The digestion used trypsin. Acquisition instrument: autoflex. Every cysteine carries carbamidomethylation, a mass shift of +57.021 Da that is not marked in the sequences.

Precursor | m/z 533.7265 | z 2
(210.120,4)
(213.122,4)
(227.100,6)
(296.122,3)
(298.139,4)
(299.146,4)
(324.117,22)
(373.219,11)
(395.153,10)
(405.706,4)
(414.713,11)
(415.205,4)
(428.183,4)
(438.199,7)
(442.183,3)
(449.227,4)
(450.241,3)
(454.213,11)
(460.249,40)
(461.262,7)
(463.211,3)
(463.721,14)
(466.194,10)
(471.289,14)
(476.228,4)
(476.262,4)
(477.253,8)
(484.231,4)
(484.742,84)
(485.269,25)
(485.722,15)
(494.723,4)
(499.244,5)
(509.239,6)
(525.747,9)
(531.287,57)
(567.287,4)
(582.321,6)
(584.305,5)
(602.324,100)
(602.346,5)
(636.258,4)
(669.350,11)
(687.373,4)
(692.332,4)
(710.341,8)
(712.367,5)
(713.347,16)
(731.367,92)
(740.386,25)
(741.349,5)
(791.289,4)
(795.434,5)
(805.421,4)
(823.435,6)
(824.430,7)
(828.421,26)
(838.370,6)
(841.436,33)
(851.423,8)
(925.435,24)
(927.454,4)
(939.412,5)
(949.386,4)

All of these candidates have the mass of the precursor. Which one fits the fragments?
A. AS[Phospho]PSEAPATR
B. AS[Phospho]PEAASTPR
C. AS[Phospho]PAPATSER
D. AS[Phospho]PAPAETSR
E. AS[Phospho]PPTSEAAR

Candidate B.

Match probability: 99%
Annotation:
373.219,y3
460.249,y4
531.287,y5
602.324,y6
731.367,y7
828.421,y8
414.713,y8 2+
405.706,y8-H2O 2+
449.227,y9-H3PO4 2+
438.199,b5-H3PO4
509.239,b6-H3PO4
484.742,precursor-H3PO4 2+
227.100,PE internal
298.139,PEA internal